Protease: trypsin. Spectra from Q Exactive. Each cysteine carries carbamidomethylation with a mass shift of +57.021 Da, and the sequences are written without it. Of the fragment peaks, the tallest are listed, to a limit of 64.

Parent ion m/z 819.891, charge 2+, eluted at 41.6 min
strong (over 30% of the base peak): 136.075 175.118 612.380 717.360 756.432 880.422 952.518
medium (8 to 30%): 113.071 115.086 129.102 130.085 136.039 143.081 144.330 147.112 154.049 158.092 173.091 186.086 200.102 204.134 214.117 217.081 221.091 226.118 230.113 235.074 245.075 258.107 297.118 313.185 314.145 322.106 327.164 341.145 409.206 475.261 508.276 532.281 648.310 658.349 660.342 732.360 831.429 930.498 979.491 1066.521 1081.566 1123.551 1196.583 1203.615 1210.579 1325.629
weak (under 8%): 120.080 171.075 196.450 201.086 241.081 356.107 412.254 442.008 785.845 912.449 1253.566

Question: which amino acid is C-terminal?
It is arginine (R).

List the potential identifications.
NAQEDEPQDPQLVR - 0.99

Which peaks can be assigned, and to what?
y1: 175.118
y5: 612.380
y8: 952.518
y9: 1081.566
y10: 1196.583
y11: 1325.629
b2: 186.086
b3: 314.145
y9-H2O 2+: 532.281
b3-NH3: 297.118
a2: 158.092
int(PQD): 341.145

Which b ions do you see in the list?
b2 and b3.

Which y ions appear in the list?
y1, y5, y8, y9, y10 and y11.

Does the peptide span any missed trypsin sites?
No missed cleavages.

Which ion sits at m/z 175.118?
The annotation at m/z 175.118 is y1, which stands for the last residue (R), charge 1+.